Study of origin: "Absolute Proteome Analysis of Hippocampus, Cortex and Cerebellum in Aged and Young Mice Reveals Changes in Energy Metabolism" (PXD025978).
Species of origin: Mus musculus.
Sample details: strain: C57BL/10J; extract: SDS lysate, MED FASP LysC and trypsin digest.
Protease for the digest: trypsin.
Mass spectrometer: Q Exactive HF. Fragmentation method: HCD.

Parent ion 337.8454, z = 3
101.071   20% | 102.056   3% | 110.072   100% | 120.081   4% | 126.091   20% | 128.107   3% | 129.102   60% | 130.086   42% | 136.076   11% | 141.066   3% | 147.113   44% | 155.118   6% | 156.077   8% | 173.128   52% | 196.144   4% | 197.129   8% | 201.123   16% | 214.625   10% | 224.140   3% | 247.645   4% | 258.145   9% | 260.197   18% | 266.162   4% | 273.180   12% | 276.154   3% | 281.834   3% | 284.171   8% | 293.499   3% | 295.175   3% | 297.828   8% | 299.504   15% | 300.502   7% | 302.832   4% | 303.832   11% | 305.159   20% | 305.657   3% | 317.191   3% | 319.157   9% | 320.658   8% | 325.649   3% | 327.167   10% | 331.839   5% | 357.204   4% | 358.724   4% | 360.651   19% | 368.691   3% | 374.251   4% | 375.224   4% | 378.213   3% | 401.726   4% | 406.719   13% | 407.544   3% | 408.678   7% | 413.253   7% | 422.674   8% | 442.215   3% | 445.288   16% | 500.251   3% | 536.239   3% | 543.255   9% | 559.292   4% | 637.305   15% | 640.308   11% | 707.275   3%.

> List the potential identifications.
DLRDHVEK
Estimated confidence: 0.95

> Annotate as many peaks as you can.
102.06 imm E | 110.07 imm H | 129.10 y1-H2O | 130.09 y1-NH3 | 147.11 y1 | 201.12 a2 | 258.15 y2-H2O | 276.15 y2 | 299.50 y7+++ | 319.16 b5++ | 331.84 prec-H2O+++ | 368.69 b6++ | 375.22 y3 | 500.25 b4 | 637.31 b5